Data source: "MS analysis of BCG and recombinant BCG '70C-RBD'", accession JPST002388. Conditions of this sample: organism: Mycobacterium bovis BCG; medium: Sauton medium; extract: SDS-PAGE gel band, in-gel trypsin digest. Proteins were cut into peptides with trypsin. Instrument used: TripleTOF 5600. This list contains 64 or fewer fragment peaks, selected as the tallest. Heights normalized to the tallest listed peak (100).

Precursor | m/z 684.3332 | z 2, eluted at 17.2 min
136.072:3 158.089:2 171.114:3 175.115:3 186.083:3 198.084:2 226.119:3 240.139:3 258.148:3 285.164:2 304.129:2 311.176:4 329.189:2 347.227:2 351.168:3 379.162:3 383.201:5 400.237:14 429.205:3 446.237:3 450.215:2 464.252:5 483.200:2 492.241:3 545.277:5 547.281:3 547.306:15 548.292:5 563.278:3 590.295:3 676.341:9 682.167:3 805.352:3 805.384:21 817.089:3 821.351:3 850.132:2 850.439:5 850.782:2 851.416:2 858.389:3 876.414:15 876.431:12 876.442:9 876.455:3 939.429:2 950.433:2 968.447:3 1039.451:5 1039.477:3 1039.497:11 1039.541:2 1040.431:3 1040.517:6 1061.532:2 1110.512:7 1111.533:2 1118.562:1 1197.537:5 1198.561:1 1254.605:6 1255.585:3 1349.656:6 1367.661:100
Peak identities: 400.237 is y3 +PQR, 547.306 is y4 +F, 676.341 is y5 +E, 805.384 is y6 +E, 876.414 is y7 +A, 1039.477 is y8 +Y, 1110.512 is y9 +A, 1197.537 is y10 +S, 171.114 is b2 +IG, 258.148 is b3 +S, 492.241 is b5 +AY, 563.278 is b6 +A, 968.447 is b9 +EEF, 158.089 is y1-NH3, 285.164 is y2-H2O, 383.201 is y3-NH3, 240.139 is b3-H2O, 311.176 is b4-H2O, 545.277 is b6-H2O, 950.433 is b9-H2O, 464.252 is a5, 1367.661 is precursor, 379.162 is internal-GSAY
Possible identities:
- IGSAYAEEFPQR, probability 99%
Modifications: none
Elemental formula: C61H90N16O20
Theoretical neutral mass: 1366.6517 Da
Mass error: +0.1 ppm
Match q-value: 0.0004